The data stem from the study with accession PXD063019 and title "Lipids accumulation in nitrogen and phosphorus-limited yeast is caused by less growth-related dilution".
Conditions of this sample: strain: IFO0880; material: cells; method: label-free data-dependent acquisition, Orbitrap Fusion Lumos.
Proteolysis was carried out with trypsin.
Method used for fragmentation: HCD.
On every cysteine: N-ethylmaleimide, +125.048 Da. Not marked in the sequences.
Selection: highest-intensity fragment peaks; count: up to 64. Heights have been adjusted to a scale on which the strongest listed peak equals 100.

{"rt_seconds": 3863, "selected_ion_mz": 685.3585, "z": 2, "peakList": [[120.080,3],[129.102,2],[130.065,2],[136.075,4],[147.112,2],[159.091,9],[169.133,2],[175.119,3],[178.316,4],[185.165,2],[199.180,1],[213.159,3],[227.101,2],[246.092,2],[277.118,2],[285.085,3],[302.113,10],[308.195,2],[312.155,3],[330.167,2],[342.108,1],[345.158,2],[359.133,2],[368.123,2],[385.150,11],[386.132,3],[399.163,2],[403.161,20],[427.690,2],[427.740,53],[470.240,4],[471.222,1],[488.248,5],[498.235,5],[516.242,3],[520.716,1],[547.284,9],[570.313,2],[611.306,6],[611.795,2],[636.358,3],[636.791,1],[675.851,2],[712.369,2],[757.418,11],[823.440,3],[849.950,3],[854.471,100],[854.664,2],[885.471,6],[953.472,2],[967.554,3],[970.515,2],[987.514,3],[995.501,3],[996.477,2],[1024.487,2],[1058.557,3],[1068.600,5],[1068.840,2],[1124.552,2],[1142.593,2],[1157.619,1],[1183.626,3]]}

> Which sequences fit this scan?
WDTLPPIPSTSR (confidence 0.99)

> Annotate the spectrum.
immonium W 159.091; y1 175.119; b2 302.113; int. LPP 308.195; int. DTL-H2O 312.155; int. DTL 330.167; b3-H2O 385.150; b3 403.161; y8++ 427.740; a4 488.248; b4-H2O 498.235; b4 516.242; y5 547.284; y7 757.418; b7 823.440; y8 854.471; y9 967.554; y10 1068.600; y11 1183.626

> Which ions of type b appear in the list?
b2, b3, b4 and b7.